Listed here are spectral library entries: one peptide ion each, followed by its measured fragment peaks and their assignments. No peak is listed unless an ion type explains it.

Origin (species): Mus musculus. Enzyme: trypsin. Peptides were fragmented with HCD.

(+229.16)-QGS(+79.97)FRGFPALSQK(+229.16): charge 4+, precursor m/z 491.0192
BEGIN PEAKS
120.08 : 271 F immonium,
230.17 : 642 tag ion,
244.16 : 61 y2-NH3(2+),
358.23 : 68 b1,
376.28 : 999 y1,
394.23 : 207 b5-H3PO4(2+),
487.31 : 314 y2-NH3,
496.27 : 557 b7-H3PO4(2+),
504.34 : 357 y2,
544.80 : 249 b8-H3PO4(2+),
545.26 : 259 b7(2+),
574.34 : 79 y3-NH3,
580.32 : 559 b9-H3PO4(2+),
591.37 : 357 y3,
629.31 : 194 b9(2+)
END PEAKS
Confidence in the match: 99%

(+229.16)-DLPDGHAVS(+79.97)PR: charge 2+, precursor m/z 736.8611
BEGIN PEAKS
110.07 : 72 H immonium,
175.12 : 148 y1,
230.17 : 280 tag ion,
272.17 : 404 y2,
345.20 : 470 b1,
430.29 : 161 a2,
432.73 : 181 b6(2+),
458.28 : 236 b2,
670.36 : 275 b4,
687.87 : 999 parent-H3PO4(2+),
705.38 : 340 y7-H3PO4,
727.38 : 73 b5,
864.45 : 52 b6,
1030.55 : 149 y10-H3PO4
END PEAKS
Confidence in the match: 99%

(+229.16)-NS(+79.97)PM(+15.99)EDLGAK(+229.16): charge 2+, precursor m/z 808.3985
BEGIN PEAKS
102.06 : 53 E immonium,
230.17 : 642 tag ion,
344.21 : 271 b1,
376.28 : 277 y1,
413.24 : 999 b2-H3PO4,
431.25 : 90 y6(2+),
447.31 : 96 y2,
504.33 : 79 y3,
617.42 : 347 y4,
732.45 : 67 y5,
759.41 : 108 parent-H3PO4(2+),
776.40 : 70 parent-CH4SO(2+),
1041.58 : 323 y8-CH4SO
END PEAKS
Confidence in the match: 99%